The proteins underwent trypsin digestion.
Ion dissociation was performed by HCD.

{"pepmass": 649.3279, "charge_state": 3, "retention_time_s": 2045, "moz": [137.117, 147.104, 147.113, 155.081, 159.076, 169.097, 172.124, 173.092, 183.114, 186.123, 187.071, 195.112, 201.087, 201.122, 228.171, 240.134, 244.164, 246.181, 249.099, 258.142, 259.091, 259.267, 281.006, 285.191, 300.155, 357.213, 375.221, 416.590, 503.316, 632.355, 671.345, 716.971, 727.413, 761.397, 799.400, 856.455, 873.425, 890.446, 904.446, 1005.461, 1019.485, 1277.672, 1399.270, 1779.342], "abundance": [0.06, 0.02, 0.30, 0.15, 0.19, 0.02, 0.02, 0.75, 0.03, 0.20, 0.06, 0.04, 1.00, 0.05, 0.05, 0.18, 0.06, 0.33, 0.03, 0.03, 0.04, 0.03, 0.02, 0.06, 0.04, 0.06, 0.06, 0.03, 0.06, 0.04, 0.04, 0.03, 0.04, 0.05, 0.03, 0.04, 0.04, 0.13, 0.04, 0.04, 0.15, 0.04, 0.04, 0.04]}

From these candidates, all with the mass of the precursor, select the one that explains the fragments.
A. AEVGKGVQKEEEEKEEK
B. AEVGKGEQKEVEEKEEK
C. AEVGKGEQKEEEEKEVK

Select C (AEVGKGEQKEEEEKEVK). How many b and y ions match? 3 for A, 7 for B and 12 for C.

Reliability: 0.99
Assignments:
147.11: y1
159.08: int. GE-28
173.09: a2
186.12: int. GK
187.07: int. GE
201.09: b2
228.17: y2-18
240.13: int. KE-18
246.18: y2
258.14: int. KE
259.09: int. EE
285.19: int. VGK
300.16: b3
357.21: y3-18
375.22: y3
503.32: y4
632.36: y5
671.35: b7
761.40: y6
799.40: b8
873.43: y7-17
890.45: y7
1019.49: y8